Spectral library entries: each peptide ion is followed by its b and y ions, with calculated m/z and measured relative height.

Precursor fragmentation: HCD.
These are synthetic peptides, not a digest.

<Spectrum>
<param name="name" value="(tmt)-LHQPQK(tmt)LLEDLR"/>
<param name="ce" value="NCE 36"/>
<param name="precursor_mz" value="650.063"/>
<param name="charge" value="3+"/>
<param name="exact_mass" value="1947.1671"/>
<peak_mz>175.119 288.203 304.690 343.254 403.230 480.313 595.874 608.372 645.357 652.416 670.909 708.958 734.938 758.441 773.479 803.467 830.993 833.483 887.535 1340.810</peak_mz>
<ab>150 1000 30 150 40 150 60 180 20 60 150 40 40 20 50 90 600 10 50 60</ab>
<label>"y1" "y2" "b3²⁺" "b1" "y3" "b2" "b6²⁺" "b3" "y5" "b7²⁺" "y9²⁺" "b8²⁺" "y10²⁺" "y6" "b9²⁺" "y11²⁺" "b10²⁺" "b5" "b11²⁺" "y9"</label>
</Spectrum>

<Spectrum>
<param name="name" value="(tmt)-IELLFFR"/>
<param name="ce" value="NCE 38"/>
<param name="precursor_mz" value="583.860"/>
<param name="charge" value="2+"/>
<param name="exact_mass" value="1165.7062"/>
<peak_mz>175.119 322.187 343.254 469.256 472.297 582.340 585.381 695.424 698.465 824.466 845.533 992.602</peak_mz>
<ab>1000 100 260 60 360 60 470 150 530 150 260 70</ab>
<label>"y1" "y2" "b1" "y3" "b2" "y4" "b3" "y5" "b4" "y6" "b5" "b6"</label>
</Spectrum>

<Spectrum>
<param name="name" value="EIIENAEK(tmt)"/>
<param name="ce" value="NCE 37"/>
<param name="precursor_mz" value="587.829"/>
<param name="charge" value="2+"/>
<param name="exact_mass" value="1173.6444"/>
<peak_mz>243.134 356.218 376.276 505.318 576.355 690.398 819.441 932.525</peak_mz>
<ab>960 130 1000 920 650 890 810 260</ab>
<label>"b2" "b3" "y1" "y2" "y3" "y4" "y5" "y6"</label>
</Spectrum>

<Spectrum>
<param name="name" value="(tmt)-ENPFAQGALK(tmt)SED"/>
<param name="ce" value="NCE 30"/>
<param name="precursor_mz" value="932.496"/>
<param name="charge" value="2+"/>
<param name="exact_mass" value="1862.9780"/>
<peak_mz>359.213 446.253 473.256 570.308 696.372 707.377 717.377 753.393 757.940 788.414 801.456 820.461 865.978 891.498 916.473 948.520 973.494 1044.531 1076.578 1147.616 1157.615 1294.684 1391.737 1505.780</peak_mz>
<ab>560 20 1000 100 80 280 260 50 670 370 250 200 720 130 360 550 100 150 250 240 130 70 460 140</ab>
<label>"b1" "y6²⁺" "b2" "b3" "y11²⁺" "y4" "b4" "y12²⁺" "b10²⁺" "b5" "b11²⁺" "y5" "b12²⁺" "y6" "b6" "y7" "b7" "b8" "y8" "y9" "b9" "y10" "y11" "y12"</label>
</Spectrum>

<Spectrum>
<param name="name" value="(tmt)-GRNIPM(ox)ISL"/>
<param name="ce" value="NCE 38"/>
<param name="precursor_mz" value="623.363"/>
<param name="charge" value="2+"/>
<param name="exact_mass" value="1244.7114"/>
<peak_mz>132.102 219.134 287.192 332.218 335.714 384.240 443.293 457.758 514.300 557.336 557.816 576.306 670.420 767.473 914.508 1027.592</peak_mz>
<ab>229 872 29 86 314 529 100 1000 214 243 329 114 286 29 100 243</ab>
<label>"y1" "y2" "b1" "y3" "b4²⁺" "b5²⁺" "b2" "b6²⁺" "b7²⁺" "b3" "b8²⁺" "y5" "b4" "b5" "b6" "b7"</label>
</Spectrum>

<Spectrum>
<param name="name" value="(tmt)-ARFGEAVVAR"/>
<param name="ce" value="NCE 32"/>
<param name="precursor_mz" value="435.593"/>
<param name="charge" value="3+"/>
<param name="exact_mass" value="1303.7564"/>
<peak_mz>173.116 175.119 222.650 229.158 246.156 301.207 302.692 322.690 331.203 345.224 395.724 431.243 444.293 480.777 502.785 515.330 530.311 565.830 644.373 701.394 790.441 848.462 861.478 960.546 1059.615</peak_mz>
<ab>10 650 30 180 170 40 10 30 30 500 290 530 470 1000 30 620 700 340 510 220 30 160 90 150 20</ab>
<label>"y3²⁺" "y1" "y4²⁺" "b2²⁺" "y2" "b1" "b3²⁺" "y6²⁺" "b4²⁺" "y3" "b5²⁺" "b6²⁺" "y4" "b7²⁺" "y9²⁺" "y5" "b8²⁺" "b9²⁺" "y6" "y7" "b5" "y8" "b6" "b7" "b8"</label>
</Spectrum>

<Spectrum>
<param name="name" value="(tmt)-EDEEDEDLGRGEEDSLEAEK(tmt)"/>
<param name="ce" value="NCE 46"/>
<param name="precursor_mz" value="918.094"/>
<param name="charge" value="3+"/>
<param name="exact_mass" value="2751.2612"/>
<peak_mz>359.213 376.276 474.240 505.318 575.295 576.355 603.282 705.398 709.318 732.325 802.350 818.482 831.431 847.352 866.871 905.514 924.384 976.394 1020.541 1088.964 1091.421 1149.584 1204.505 1261.527 1335.648 1417.628</peak_mz>
<ab>420 570 1000 220 220 300 380 140 20 260 10 50 40 670 20 90 70 150 20 10 580 20 50 40 10 20</ab>
<label>"b1" "y1" "b2" "y2" "y8²⁺" "y3" "b3" "y4" "b10²⁺" "b4" "b12²⁺" "y5" "y13²⁺" "b5" "b13²⁺" "y6" "b14²⁺" "b6" "y7" "b17²⁺" "b7" "y8" "b8" "b9" "y10" "b10"</label>
</Spectrum>

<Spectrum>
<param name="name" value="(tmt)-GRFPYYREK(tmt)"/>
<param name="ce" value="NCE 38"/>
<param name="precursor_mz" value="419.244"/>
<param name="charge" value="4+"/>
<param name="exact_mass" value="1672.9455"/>
<peak_mz>222.150 253.163 287.192 295.684 331.213 344.211 362.204 376.276 390.552 412.745 425.742 433.566 443.293 463.261 494.277 505.318 507.274 542.803 616.337 649.846 850.477 1013.541</peak_mz>
<ab>860 10 110 180 30 110 100 510 110 340 400 30 40 10 650 400 560 1000 190 30 20 10</ab>
<label>"b2²⁺" "y2²⁺" "b1" "b3²⁺" "y3²⁺" "b4²⁺" "y6³⁺" "y1" "b7³⁺" "y4²⁺" "b5²⁺" "b8³⁺" "b2" "y8³⁺" "y5²⁺" "y2" "b6²⁺" "y6²⁺" "y7²⁺" "b8²⁺" "b5" "b6"</label>
</Spectrum>

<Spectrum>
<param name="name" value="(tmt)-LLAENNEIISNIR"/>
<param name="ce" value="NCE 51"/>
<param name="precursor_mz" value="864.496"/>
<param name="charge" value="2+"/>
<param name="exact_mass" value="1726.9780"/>
<peak_mz>175.119 288.203 343.254 402.246 456.338 489.278 527.375 602.362 656.418 715.446 770.461 884.504 1013.547 1072.575</peak_mz>
<ab>570 120 1000 50 640 70 460 40 360 40 260 150 70 10</ab>
<label>"y1" "y2" "b1" "y3" "b2" "y4" "b3" "y5" "b4" "y6" "b5" "b6" "b7" "y9"</label>
</Spectrum>